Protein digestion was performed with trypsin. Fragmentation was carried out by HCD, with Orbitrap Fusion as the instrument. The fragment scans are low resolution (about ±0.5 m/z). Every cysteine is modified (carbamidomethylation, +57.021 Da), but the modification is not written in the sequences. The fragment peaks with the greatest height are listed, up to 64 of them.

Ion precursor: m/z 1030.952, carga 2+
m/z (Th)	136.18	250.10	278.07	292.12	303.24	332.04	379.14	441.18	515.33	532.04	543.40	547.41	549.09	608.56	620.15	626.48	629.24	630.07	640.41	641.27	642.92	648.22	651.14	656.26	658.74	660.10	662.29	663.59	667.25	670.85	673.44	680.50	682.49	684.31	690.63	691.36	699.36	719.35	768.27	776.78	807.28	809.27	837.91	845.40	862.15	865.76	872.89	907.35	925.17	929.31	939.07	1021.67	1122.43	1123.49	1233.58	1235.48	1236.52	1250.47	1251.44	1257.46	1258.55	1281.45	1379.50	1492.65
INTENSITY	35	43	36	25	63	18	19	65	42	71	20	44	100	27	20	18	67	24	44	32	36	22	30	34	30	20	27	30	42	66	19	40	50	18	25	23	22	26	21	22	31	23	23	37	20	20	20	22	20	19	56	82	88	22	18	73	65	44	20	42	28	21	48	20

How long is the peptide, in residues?
It contains 17 residues.

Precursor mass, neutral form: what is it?
With 1.00728 as the proton mass, (m/z − 1.00728) × 2 = 2059.889 Da.

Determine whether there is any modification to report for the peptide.
None.

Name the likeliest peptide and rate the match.
NYYQLEQGGYTDNPDQR
Conf.: 0.99

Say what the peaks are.
y2 +QR (303.24), y4 +PD (515.33), y5 +N (629.24), y7 +TD (845.40), y10 +GGY (1122.43), y11 +Q (1250.47), y12 +E (1379.50), y13 +L (1492.65), b2 +NY (278.07), b3 +Y (441.18), a2 (250.10), precursor-H2O++ (1021.67), immonium Y (136.18), y5 isotope (630.07), y10 isotope (1123.49), y11 isotope (1251.44)

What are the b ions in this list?
b2 and b3.

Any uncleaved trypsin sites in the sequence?
Count: 0.

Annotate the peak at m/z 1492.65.
The signal at m/z 1492.65 corresponds to y13, namely the last 13 residues (LEQGGYTDNPDQR), charge 1+.